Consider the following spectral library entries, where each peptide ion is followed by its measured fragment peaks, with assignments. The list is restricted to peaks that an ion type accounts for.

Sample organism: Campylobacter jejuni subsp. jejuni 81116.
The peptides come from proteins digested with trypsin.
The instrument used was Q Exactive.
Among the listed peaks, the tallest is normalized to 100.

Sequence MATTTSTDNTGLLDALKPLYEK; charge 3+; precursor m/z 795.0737
104.05	41	imm(M)
136.08	44	imm(Y)
203.09	66	b2
258.14	18	y2-H2O
276.15	14	y2
300.15	11	int(LDA)
304.13	21	b3
387.17	12	b4-H2O
439.22	21	y3
631.35	10	y5-H2O
649.36	100	y5
777.45	29	y6
845.45	15	y15++
890.54	14	y7
895.98	15	y16++
939.49	23	y17++
961.57	23	y8
990.01	18	y18++
1040.54	13	y19++
1076.60	41	y9
1189.69	34	y10
1359.79	26	y12
Est. probability: 0.99

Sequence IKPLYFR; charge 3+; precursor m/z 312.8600
101.11	3	imm(K)
112.09	8	imm(R-NH3)
120.08	54	imm(F)
136.08	100	imm(Y)
158.09	18	y1-NH3
175.12	62	y1
183.15	44	int(PL-CO)
211.14	21	int(PL)
249.16	3	int(LY-CO)
277.15	2	int(LY)
305.16	26	y2-NH3
322.19	86	y2
339.24	7	b3
348.19	11	y5++
374.21	7	int(PLY)
403.73	5	y6-NH3++
412.24	4	y6++
468.22	9	y3-NH3
485.25	56	y3
581.31	2	y4-NH3
598.33	33	y4
678.36	5	y5-NH3
695.39	78	y5
Est. probability: 0.99